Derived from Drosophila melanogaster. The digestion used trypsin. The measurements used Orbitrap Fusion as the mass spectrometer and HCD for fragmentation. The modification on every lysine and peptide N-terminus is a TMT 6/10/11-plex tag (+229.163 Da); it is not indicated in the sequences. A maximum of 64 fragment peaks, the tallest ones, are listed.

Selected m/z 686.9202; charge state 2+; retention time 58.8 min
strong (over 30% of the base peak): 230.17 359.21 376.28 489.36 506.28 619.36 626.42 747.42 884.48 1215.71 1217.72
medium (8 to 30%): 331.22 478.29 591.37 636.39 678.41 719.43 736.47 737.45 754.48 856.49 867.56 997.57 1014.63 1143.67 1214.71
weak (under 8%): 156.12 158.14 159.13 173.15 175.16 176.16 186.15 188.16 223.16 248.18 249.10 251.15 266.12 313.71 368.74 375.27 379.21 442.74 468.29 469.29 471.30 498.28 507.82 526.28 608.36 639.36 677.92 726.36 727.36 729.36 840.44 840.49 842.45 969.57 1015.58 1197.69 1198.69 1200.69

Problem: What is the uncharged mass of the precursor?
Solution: M = (m/z − 1.00728) × 2 = 1371.826 Da.

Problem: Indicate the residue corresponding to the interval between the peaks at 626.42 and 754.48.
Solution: A gap of 128.06 fits glutamine (Q), residue mass 128.06.

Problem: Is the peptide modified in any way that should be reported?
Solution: No, none.

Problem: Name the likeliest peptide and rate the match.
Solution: EFLQHIK
Conf.: 99%
Next best: none close

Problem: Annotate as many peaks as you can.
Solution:
| m/z | ion |
|---|---|
| 376.28 | y1 |
| 489.36 | y2 |
| 626.42 | y3 |
| 754.48 | y4 |
| 867.56 | y5 |
| 1014.63 | y6 |
| 507.82 | y6^2 |
| 359.21 | b1 |
| 506.28 | b2 |
| 619.36 | b3 |
| 747.42 | b4 |
| 884.48 | b5 |
| 442.74 | b5^2 |
| 997.57 | b6 |
| 736.47 | y4-H2O |
| 737.45 | y4-NH3 |
| 331.22 | a1 |
| 478.29 | a2 |
| 591.37 | a3 |
| 719.43 | a4 |
| 856.49 | a5 |
| 969.57 | a6 |
| 677.92 | parent-H2O^2 |
| 678.41 | parent-NH3^2 |
| 223.16 | int HI-CO |
| 251.15 | int HI |
| 266.12 | int QH |
| 379.21 | int LQH |
| 526.28 | int FLQH |
| 230.17 | cleaved tag |

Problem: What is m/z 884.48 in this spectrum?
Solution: The peak at m/z 884.48 is the ion b5, which here means the first 5 residues (EFLQH), charge 1+.

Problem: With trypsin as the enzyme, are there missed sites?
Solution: Zero missed sites.

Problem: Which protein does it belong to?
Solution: ATP synthase subunit alpha, mitochondrial (blw, P35381), residues 509 to 515.

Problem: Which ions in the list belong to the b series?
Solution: b1, b2, b3, b4, b5 and b6.